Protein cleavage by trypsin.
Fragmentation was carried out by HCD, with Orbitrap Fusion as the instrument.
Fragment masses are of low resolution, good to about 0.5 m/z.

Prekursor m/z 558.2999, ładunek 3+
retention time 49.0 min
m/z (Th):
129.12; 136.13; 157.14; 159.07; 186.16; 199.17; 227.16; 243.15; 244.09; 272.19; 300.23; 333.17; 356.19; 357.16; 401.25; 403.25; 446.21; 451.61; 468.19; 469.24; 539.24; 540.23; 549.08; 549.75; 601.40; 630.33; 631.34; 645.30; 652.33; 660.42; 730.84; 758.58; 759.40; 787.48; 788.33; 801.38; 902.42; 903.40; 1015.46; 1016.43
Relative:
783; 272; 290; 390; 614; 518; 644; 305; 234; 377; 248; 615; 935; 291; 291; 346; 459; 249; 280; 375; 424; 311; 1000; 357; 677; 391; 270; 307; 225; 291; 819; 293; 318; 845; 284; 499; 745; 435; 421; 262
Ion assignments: 129.12 [a2], 157.14 [b2], 159.07 [immonium W], 272.19 [b3], 401.25 [y7++ or y10+++], 403.25 [y3], 451.61 [y8++], 468.19 [y12+++], 601.40 [y10++], 645.30 [y5], 787.48 [y14++], 801.38 [y7], 902.42 [y8], 903.40 [y8 isotope], 1015.46 [y9], 1016.43 [y9 isotope]
Best match: VGDSLWLTGVNKPMR - firm, 99%
Error: +0.7 ppm
Share of listed intensity explained: 41%
Cleavages seen: 9 of 14
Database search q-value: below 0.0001
Order not fixed by the main ion series: S4-L5, G9-V10, N11-K12, P13-R15